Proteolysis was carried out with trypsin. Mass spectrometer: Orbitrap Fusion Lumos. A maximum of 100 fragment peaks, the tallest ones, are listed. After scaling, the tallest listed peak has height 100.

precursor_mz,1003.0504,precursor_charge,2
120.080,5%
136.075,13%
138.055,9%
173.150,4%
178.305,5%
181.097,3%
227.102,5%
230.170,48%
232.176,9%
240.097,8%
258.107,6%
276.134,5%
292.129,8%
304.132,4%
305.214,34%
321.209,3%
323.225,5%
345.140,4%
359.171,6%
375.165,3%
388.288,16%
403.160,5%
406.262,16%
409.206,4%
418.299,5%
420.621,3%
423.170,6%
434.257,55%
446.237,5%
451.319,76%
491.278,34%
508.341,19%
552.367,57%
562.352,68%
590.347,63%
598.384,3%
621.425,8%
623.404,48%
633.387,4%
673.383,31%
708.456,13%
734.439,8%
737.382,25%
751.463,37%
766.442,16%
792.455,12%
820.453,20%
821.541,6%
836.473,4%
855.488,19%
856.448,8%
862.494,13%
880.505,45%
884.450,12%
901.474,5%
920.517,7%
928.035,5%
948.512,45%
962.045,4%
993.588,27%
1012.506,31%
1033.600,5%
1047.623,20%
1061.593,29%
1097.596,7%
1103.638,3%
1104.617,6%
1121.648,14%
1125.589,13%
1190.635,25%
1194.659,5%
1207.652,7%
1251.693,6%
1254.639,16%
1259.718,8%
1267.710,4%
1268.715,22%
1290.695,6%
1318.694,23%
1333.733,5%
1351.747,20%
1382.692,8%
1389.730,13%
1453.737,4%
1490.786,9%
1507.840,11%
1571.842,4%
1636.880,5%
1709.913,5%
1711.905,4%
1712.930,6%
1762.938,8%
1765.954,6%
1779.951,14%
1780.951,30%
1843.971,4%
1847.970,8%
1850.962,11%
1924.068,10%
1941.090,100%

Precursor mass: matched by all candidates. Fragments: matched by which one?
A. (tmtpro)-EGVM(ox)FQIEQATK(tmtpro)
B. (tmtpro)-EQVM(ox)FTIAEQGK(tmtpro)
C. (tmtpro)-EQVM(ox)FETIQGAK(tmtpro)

A, peptide (tmtpro)-EGVM(ox)FQIEQATK(tmtpro).

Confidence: very high, 99%
Assignments: 120.080 imm F, 240.097 int(EQ-H2O), 258.107 int(EQ), 276.134 int(FQ), 304.132 int(GVM(ox)), 305.214 cleaved tag, 406.262 a(1)+, 423.170 int(M(ox)FQ), 434.257 b(1)+, 451.319 y(1)+, 491.278 b(2)+, 552.367 y(2)+, 562.352 a(3)+, 590.347 b(3)+, 623.404 y(3)+, 673.383 b(4)-CH4SO+, 734.439 y(4)-NH3+, 737.382 b(4)+, 751.463 y(4)+, 820.453 b(5)-CH4SO+, 862.494 y(5)-H2O+, 880.505 y(5)+, 884.450 b(5)+, 948.512 b(6)-CH4SO+, 993.588 y(6)+, 1012.506 b(6)+, 1061.593 b(7)-CH4SO+, 1097.596 a(7)+, 1103.638 y(7)-H2O+, 1104.617 y(7)-NH3+, 1121.648 y(7)+, 1125.589 b(7)+, 1190.635 b(8)-CH4SO+, 1251.693 y(8)-NH3+, 1254.639 b(8)+, 1268.715 y(8)+, 1318.694 b(9)-CH4SO+, 1351.747 y(9)-CH4SO+, 1382.692 b(9)+, 1389.730 b(10)-CH4SO+, 1453.737 b(10)+, 1490.786 b(11)-CH4SO+, 1507.840 y(11)-CH4SO+, 1571.842 y(11)+